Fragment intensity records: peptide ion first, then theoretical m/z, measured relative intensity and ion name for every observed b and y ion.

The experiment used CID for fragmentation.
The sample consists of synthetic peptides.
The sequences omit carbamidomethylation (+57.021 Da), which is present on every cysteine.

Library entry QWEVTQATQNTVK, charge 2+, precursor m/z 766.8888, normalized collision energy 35
246.181 2 y2
315.145 8 b2
347.229 7 y3
381.211 28 y7++
444.188 17 b3
445.241 3 y8++
461.272 20 y4
495.764 2 y9++
543.256 12 b4
545.299 5 y10++
589.330 21 y5
690.378 58 y6
702.859 6 y12++
761.415 13 y7
772.362 1 b6
843.400 10 b7
889.474 44 y8
944.447 5 b8
990.521 100 y9
1072.506 8 b9
1089.590 25 y10
1186.549 3 b10
1218.632 24 y11
1287.596 2 b11
1386.665 4 b12
1404.712 1 y12

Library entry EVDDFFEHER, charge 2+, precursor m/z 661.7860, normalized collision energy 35
229.118 5 b2
304.162 21 y2
344.145 2 b3
359.169 4 y5++
432.704 50 y6++
441.220 100 y3
459.172 11 b4
490.217 57 y7++
510.209 1 b8++
547.731 97 y8++
570.263 66 y4
574.730 2 b9++
597.265 22 y9++
606.241 15 b5
717.331 100 y5
753.309 7 b6
864.400 57 y6
882.352 6 b7
979.427 35 y7
1019.411 13 b8
1094.454 58 y8
1148.453 13 b9
1193.522 1 y9

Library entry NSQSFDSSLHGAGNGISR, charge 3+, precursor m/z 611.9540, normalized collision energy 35
175.119 1 y1
202.082 4 b2
262.151 1 y2
302.164 1 y6++
330.141 6 b3
337.683 1 y7++
366.193 1 y8++
375.235 1 y3
417.173 5 b4
432.257 2 y4
434.723 4 y9++
491.265 3 y10++
534.781 8 y11++
546.299 3 y5
564.241 2 b5
578.297 11 y12++
580.752 2 b11++
603.321 18 y6
616.271 1 b12++
635.810 20 y13++
644.781 1 b13++
674.358 1 y7
679.268 2 b6
701.803 1 b14++
709.345 31 y14++
730.313 1 b15++
731.379 7 y8
752.861 100 y15++
766.300 1 b7
816.890 47 y16++
830.372 2 b17++
853.332 1 b8
860.406 5 y17++
868.438 2 y9
981.522 1 y10
1155.587 1 y12
1270.613 1 y13